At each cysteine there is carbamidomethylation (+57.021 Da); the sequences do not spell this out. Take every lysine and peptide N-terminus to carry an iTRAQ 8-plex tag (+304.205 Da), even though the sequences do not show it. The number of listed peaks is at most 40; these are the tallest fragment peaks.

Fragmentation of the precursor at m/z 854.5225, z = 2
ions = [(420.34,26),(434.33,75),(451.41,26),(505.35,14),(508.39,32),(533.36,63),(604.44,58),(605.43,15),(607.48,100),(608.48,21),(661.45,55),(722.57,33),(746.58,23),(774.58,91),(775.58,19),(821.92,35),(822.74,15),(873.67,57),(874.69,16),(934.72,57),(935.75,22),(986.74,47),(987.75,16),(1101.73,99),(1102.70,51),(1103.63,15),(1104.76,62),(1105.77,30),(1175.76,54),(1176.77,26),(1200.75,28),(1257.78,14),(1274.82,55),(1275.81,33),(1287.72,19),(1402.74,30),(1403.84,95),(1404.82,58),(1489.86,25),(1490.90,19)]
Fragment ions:
- y(1) +K, 451.41
- y(2) +G, 508.39
- y(3) +V, 607.48
- y(4) +D, 722.57
- y(6) +VL, 934.72
- y(8) +GI, 1104.76
- y(9) +A, 1175.76
- y(10) +V, 1274.82
- b(1) +E, 434.33
- b(2) +V, 533.36
- b(3) +A, 604.44
- b(4) +G, 661.45
- b(5) +I, 774.58
- b(6) +V, 873.67
- b(7) +L, 986.74
- b(8) +D, 1101.73
- b(9) +V, 1200.75
- b(10) +G, 1257.78
- a(2), 505.35
- a(5), 746.58
- b(3) 13C, 605.43
- y(3) 13C, 608.48
- b(5) 13C, 775.58
- b(6) 13C, 874.69
- y(6) 13C, 935.75
- b(7) 13C, 987.75
- b(8) 13C, 1102.70
- y(8) 13C, 1105.77
- y(9) 13C, 1176.77
- y(10) 13C, 1275.81
Candidate: EVAGIVLDVGK
Posterior probability: 0.99
Modifications: only the fixed ones
Elemental formula: C63[13C]14H134N18[15N]2O22
Mass error: -5.1 ppm
Share of listed intensity explained: 79%
Backbone bonds with an ion: 10 of 10
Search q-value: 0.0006
Neutral mass: 1707.030 Da

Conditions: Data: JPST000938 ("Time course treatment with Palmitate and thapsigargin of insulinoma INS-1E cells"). Organism(s): Rattus rattus. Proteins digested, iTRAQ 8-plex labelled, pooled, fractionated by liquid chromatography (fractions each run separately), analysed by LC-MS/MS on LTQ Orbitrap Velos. Experimental condition: material: INS-1E insulinoma cells; strain: INS-1E. Proteolysis: trypsin. Instrument: LTQ Orbitrap Velos (fragmentation by CID). Fragment tolerance: 0.5 m/z.